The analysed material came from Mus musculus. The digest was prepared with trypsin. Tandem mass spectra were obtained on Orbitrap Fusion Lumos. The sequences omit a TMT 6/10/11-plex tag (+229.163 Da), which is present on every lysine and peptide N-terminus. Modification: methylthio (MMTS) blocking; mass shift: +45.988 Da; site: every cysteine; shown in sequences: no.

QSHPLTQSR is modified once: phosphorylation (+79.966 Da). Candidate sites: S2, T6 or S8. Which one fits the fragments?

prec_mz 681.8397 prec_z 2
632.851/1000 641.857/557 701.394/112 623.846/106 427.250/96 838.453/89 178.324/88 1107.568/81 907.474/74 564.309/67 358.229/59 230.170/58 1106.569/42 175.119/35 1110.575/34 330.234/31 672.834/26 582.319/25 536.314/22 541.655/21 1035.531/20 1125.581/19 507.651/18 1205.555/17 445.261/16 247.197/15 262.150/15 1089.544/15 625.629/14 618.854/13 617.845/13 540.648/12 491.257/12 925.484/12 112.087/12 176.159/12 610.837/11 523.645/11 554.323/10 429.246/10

S2 is the modified position, so the peptide reads QS[Phospho]HPLTQSR. The modification must be on S2, not on T6, to fit y4 at 491.257, y6 at 701.394 and y7 at 838.453. y2 at 262.150, y6 at 701.394 and y7 at 838.453 can be explained by S2 but not by S8.

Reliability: confident
Fragment assignments:
175.119 y1
262.150 y2
491.257 y4
701.394 y6
838.453 y7
358.229 b1
907.474 y8-H3PO4
427.250 b2-H3PO4
564.309 b3-H3PO4
330.234 a1
632.851 p-H3PO4²⁺
672.834 p-H2O²⁺
112.087 R-NH3 immonium
230.170 tag ion